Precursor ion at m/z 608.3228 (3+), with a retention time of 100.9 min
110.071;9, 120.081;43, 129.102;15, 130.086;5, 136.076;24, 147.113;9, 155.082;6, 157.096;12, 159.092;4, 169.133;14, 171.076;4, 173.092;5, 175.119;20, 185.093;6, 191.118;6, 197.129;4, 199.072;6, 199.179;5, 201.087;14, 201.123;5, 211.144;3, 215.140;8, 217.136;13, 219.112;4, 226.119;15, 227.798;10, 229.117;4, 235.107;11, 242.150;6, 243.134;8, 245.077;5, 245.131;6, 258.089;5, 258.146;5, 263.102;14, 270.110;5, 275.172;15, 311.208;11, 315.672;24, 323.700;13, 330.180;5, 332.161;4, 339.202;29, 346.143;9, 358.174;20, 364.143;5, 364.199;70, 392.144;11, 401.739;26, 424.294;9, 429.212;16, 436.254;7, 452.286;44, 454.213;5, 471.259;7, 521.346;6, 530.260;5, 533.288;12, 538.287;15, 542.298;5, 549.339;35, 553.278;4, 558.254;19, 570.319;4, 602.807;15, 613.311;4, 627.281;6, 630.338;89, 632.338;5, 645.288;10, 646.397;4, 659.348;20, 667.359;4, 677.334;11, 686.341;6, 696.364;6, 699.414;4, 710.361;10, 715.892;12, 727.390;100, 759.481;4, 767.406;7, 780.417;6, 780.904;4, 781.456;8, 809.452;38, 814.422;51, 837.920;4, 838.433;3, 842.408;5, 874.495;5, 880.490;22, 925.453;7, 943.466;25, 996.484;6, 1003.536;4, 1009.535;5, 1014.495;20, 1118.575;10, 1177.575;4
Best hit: LPGALPPYAESPPC(+57.02)VVR
ID confidence: very high, 98%
Lower-ranked matches: -
PTMs: carbamidomethylation on C14
Theoretical neutral mass: 1821.9447 Da
Precursor mass error: +1.0 ppm
Bonds covered: 12 of 16
Precursor neutral mass: 1821.947 Da
Order not shown by the fragments: L1-P2, G3-A4, C14-V16
Peak labels: 175.119 -> y1, 533.288 -> y4, 630.338 -> y5, 315.672 -> y5 2+, 727.390 -> y6, 364.199 -> y6 2+, 814.422 -> y7, 943.466 -> y8, 1014.495 -> y9, 1177.575 -> y10, 686.341 -> y12 2+, 211.144 -> b2, 339.202 -> b4, 452.286 -> b5, 549.339 -> b6, 646.397 -> b7, 809.452 -> b8, 880.490 -> b9, 1009.535 -> b10, 613.311 -> y5-NH3, 710.361 -> y6-NH3, 925.453 -> y8-H2O, 996.484 -> y9-H2O, 677.334 -> y12-H2O 2+, 311.208 -> a4, 424.294 -> a5, 521.346 -> a6, 781.456 -> a8, 155.082 -> internal PG, 157.096 -> internal SP-CO, 173.092 -> internal AE-CO, 185.093 -> internal SP, 201.087 -> internal AE, 226.119 -> internal PGA, 235.107 -> internal YA, 242.150 -> internal GAL, 258.089 -> internal PC(+57.02), 332.161 -> internal PYA, 358.174 -> internal PPY, 429.212 -> internal PPYA, 436.254 -> internal PGALP, 454.213 -> internal PPC(+57.02)V, 471.259 -> internal LPPY, 553.278 -> internal PPC(+57.02)VV, 558.254 -> internal PPYAE, 645.288 -> internal PPYAES, 136.076 -> immonium Y

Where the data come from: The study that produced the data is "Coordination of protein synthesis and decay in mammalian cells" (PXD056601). The biological material was derived from Mus musculus. For digestion, trypsin was used. The instrument was Orbitrap Exploris 480, and the fragmentation method was HCD.